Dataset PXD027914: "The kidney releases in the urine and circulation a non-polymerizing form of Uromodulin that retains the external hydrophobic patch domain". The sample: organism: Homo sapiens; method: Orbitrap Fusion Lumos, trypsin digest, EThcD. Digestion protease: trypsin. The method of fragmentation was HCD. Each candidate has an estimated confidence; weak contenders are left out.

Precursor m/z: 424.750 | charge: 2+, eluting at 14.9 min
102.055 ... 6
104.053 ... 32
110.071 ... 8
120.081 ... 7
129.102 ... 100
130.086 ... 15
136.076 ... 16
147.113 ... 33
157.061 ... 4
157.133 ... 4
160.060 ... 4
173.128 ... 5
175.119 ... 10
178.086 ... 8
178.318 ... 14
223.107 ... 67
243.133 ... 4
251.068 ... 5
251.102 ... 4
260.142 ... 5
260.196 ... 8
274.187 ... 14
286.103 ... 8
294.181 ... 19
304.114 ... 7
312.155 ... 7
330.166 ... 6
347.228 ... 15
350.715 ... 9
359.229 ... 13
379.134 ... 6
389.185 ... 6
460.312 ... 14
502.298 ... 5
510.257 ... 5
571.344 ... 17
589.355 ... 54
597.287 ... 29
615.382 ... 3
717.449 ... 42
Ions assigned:
- 147.113: y1
- 260.196: y2
- 347.228: y3
- 460.312: y4
- 589.355: y5
- 717.449: y6
- 359.229: y6 2+
- 260.142: b2
- 389.185: b3
- 129.102: y1-H2O
- 130.086: y1-NH3
- 571.344: y5-H2O
- 350.715: y6-NH3 2+
- 243.133: int EL
- 312.155: int ELS-H2O
- 330.166: int ELS
- 102.055: Imm-E
- 104.053: Imm-M
Proposed sequence: MKELSLK
ID confidence: confident
Elemental formula: C37H69N9O11S | Calculated mass: 847.4837 Da | Bonds covered: 6 of 6 | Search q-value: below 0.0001 | Measured neutral mass: 847.485 Da